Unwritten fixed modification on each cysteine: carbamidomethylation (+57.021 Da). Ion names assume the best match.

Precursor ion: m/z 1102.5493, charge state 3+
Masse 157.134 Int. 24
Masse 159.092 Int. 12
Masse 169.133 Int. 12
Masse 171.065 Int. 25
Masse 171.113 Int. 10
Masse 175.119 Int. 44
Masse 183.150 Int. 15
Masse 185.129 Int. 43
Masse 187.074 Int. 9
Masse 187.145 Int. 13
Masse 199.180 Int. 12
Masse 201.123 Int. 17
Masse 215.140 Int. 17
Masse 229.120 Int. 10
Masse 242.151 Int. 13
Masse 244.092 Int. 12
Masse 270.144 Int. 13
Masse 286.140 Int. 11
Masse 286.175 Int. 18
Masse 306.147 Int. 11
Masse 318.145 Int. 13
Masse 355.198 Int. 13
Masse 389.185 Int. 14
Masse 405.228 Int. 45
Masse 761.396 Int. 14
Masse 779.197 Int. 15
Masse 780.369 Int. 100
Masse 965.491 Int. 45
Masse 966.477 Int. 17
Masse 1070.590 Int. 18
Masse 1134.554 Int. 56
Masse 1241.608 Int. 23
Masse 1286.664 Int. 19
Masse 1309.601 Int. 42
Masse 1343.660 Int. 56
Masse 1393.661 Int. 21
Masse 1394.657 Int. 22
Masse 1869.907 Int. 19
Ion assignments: 175.119 (y1); 405.228 (y3); 780.369 (y6); 965.491 (y8); 1309.601 (y11); 185.129 (b2); 286.175 (b3); 355.198 (b4-H2O); 157.134 (a2); 171.113 (internal IG); 187.145 (internal LT-CO); 201.123 (internal DI-CO); 215.140 (internal LT); 229.120 (internal DI); 286.140 (internal IGD); 306.147 (internal FTG)
ID: ALTSFTGFTIGDILAQNFVNDDGKPYDVMR, 0.90
Molecular formula: C148H225N37O47S | Mass error: +5.6 ppm | Intensity explained: 52% | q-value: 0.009 | Protein: Mpv17-like protein (THAPSDRAFT_31705, B8BUR3) | Observed mass: 3304.626 Da | Residues whose order the peaks leave open: A1-L2, S4-V19, N20-D22, G23-K24, P25-D27, V28-M29

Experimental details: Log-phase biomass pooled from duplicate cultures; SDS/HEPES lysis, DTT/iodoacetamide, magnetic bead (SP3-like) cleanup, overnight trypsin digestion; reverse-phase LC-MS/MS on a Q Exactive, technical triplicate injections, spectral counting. Recorded for this sample: organism: Thalassiosira pseudonana; strain: CCMP1335; material: whole cells; treatment: cobalt added (no zinc); time: log phase; medium: EDTA-buffered trace metal seawater medium. Proteins were proteolysed with trypsin. Acquisition instrument: Q Exactive.